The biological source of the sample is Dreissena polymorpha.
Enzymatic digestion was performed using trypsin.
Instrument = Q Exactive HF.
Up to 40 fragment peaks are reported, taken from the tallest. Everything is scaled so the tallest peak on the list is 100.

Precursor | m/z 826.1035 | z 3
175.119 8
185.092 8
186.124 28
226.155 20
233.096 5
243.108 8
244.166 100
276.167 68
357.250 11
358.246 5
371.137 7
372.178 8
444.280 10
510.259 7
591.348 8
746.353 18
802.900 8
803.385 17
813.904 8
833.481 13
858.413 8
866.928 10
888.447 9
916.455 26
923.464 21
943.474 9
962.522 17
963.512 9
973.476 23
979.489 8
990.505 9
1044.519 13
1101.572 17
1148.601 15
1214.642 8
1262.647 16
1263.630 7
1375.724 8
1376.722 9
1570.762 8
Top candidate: KGSINMDGLGKINWEELFSLPK
Chance of being right: 0.99
Calculated monoisotopic mass: 2475.2832 Da
Precursor error: +2.2 ppm
Bonds covered: 13 of 21
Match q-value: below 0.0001
Fragment matches:
| m/z | ion |
|---|---|
| 244.166 | y2 |
| 357.250 | y3 |
| 444.280 | y4 |
| 591.348 | y5 |
| 833.481 | y7 |
| 962.522 | y8 |
| 1148.601 | y9 |
| 1262.647 | y10 |
| 1375.724 | y11 |
| 186.124 | b2 |
| 746.353 | b7 |
| 916.455 | b9 |
| 973.476 | b10 |
| 1101.572 | b11 |
| 1214.642 | b12 |
| 943.474 | b17 2+ |
| 226.155 | y2-H2O |
| 813.904 | b15-NH3 2+ |
| 372.178 | EEL internal |
| 1376.722 | y11 M+1 |